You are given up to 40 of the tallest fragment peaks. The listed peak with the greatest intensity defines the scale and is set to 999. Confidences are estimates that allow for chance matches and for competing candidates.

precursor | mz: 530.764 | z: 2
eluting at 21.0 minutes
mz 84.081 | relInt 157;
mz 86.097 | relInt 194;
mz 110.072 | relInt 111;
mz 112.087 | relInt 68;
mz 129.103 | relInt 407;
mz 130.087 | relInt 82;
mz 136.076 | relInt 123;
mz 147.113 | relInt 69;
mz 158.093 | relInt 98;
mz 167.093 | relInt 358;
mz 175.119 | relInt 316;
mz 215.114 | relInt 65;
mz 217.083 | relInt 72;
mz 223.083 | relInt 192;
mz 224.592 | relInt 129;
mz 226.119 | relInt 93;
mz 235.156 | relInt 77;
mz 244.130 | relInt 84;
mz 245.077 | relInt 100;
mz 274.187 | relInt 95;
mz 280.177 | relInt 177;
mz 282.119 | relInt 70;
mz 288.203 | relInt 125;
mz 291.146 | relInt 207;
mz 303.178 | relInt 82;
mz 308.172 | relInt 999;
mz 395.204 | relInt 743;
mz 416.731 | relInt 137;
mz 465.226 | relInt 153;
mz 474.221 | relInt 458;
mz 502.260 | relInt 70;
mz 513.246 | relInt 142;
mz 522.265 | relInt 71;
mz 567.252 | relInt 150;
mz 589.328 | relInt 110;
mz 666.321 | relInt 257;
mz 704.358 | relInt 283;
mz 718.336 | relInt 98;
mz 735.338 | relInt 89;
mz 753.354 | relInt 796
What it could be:
  LH(+57.02)SVGDYGR | 0.90
Modified residues: carbamidomethylation on H2
Share of listed intensity explained: 60%
Precursor neutral mass: 1059.513 Da
Order taken from the database: G5-D6, Y7-G8
Labelled peaks:
175.119 → y(1)
567.252 → y(5)
753.354 → y(7)
474.221 → y(8)²⁺
308.172 → b(2)
395.204 → b(3)
666.321 → b(6)
158.093 → y(1)-NH3
215.114 → y(2)-NH3
735.338 → y(7)-H2O
280.177 → a(2)
226.119 → internal SVG-H2O
244.130 → internal SVG
282.119 → internal H(+57.02)S
86.097 → immonium L/I
110.072 → immonium H
112.087 → immonium R-NH3
136.076 → immonium Y

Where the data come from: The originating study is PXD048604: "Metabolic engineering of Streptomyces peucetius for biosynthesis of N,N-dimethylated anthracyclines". Source organism: Streptomyces peucetius subsp. caesius. enzyme=trypsin. Instrument: Q Exactive HF; fragmentation: HCD.